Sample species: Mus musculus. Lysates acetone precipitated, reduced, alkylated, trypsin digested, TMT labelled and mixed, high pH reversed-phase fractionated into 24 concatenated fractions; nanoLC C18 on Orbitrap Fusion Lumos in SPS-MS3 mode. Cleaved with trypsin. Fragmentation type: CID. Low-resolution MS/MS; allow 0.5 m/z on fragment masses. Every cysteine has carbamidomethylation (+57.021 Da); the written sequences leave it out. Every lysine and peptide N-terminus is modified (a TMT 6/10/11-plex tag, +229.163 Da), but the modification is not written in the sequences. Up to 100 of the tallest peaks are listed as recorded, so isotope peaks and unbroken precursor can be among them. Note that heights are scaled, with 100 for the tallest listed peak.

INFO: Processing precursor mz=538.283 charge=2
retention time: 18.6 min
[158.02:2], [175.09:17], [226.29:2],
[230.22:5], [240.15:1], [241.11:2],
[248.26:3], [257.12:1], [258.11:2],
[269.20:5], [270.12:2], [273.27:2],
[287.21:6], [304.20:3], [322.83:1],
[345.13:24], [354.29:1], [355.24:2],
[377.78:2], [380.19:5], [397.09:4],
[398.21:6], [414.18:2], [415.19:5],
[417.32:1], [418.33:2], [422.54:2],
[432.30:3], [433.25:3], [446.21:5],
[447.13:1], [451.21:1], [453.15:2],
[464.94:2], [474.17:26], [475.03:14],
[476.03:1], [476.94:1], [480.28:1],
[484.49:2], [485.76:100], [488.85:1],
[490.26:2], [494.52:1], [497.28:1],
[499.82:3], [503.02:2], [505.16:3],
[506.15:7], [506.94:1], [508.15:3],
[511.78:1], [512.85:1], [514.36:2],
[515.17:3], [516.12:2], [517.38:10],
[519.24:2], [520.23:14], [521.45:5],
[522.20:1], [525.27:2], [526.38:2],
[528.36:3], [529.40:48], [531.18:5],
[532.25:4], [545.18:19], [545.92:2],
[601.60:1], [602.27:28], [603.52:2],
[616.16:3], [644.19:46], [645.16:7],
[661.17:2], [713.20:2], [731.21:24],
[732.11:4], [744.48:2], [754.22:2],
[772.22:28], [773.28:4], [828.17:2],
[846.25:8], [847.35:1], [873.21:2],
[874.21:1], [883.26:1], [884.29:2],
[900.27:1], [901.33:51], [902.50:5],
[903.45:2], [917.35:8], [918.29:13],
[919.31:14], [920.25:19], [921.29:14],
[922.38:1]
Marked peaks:
b6 901.33
prec-H2O^2 529.40
b4 644.19
b5 772.22
y5 602.27
b2 474.17
y6 731.21
b1 345.13
b3 545.18
y1 175.09
b4 M+1 645.16
y4 531.18
b6 M+1 902.50
y3-NH3 415.19
a2 446.21
y6 M+1 732.11
b5 M+1 773.28
y2 304.20
Leading candidate: DEAVQER
Probability correct: 0.99
Modifications: only the fixed ones
Calculated monoisotopic mass: 1074.5508 Da
Bonds covered: 6 of 6
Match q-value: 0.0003
Protein: S phase cyclin A-associated protein in the ER (Scaper, F8VQ70)
Protein positions: 669-675
Measured neutral mass: 1074.551 Da